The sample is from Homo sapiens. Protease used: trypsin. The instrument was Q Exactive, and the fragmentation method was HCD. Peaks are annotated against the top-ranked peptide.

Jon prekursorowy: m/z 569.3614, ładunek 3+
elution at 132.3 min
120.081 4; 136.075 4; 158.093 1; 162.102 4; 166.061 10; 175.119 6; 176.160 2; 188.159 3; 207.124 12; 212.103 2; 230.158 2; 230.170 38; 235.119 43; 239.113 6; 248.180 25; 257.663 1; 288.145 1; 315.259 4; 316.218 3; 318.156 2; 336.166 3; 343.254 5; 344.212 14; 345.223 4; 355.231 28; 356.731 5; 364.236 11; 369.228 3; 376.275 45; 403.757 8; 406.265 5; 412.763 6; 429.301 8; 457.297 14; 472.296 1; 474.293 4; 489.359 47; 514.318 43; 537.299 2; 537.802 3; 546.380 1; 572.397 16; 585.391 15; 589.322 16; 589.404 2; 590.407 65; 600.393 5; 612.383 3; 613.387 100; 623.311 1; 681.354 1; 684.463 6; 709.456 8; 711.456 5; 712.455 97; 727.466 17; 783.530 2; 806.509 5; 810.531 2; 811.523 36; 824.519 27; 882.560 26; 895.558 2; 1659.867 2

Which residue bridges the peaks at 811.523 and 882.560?
A difference of 71.037 is observed; it matches alanine (A), residue mass 71.037.

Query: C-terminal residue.
The residue is lysine (K).

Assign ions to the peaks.
207.124 is internal PH-28, 230.170 is tag ion, 235.119 is internal PH, 239.113 is internal HT, 316.218 is a1, 318.156 is internal PHT-18, 336.166 is internal PHT, 344.212 is b1, 355.231 is y4-18^2+, 364.236 is y4^2+, 376.275 is y1, 403.757 is y5-18^2+, 412.763 is y5^2+, 429.301 is a2, 457.297 is b2, 489.359 is y2, 514.318 is b3, 572.397 is y3-18, 585.391 is a4, 590.407 is y3, 613.387 is b4, 684.463 is a5, 709.456 is y4-18, 712.455 is b5, 727.466 is y4, 783.530 is a6, 806.509 is y5-18, 811.523 is b6, 824.519 is y5, 882.560 is b7, 895.558 is y6

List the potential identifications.
(tmt)-NLGVVVAPHTLK(tmt)
Certainty: almost certain, 99%

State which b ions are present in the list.
b1, b2, b3, b4, b5, b6 and b7.